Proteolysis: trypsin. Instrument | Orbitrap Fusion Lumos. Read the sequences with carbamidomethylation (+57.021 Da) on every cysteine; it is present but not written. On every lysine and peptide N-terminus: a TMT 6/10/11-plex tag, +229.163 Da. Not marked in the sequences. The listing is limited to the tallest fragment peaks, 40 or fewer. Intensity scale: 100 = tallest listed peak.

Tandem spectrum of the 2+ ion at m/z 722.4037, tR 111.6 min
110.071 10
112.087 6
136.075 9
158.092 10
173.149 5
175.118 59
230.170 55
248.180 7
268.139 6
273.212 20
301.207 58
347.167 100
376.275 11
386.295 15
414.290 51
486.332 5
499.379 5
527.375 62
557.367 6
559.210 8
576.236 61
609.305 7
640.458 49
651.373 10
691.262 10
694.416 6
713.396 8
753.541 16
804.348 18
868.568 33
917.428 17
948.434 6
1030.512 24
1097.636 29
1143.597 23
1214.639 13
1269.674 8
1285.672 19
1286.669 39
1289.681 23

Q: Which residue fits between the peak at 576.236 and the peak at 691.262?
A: The residue matching the gap of 115.026 is aspartate (D), residue mass 115.027.

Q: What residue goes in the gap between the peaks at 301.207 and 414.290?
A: Gap: 113.083 | Match: leucine or isoleucine (L/I) | Residue mass: 113.084

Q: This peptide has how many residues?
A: Residues: 11.

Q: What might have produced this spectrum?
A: AILILDNDGDR
Assignment confidence: secure, 99%

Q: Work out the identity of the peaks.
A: 112.087: imm(R-NH3) | 158.092: y1-NH3 | 175.118: y1 | 230.170: whole tag | 273.212: a1 | 301.207: b1 | 347.167: y3 | 386.295: a2 | 414.290: b2 | 499.379: a3 | 527.375: b3 | 559.210: y5-NH3 | 576.236: y5 | 640.458: b4 | 691.262: y6 | 713.396: precursor-H2O(2+) | 753.541: b5 | 804.348: y7 | 868.568: b6 | 917.428: y8 | 1030.512: y9 | 1097.636: b8 | 1143.597: y10 | 1269.674: b10

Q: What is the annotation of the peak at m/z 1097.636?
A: The ion observed at m/z 1097.636 is b8. It represents the first 8 residues (AILILDND), charge 1+.

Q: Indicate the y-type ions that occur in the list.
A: y1, y3, y5, y6, y7, y8, y9 and y10.

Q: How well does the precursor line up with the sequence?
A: Theoretical m/z = 722.4039, thus error = -0.2 ppm.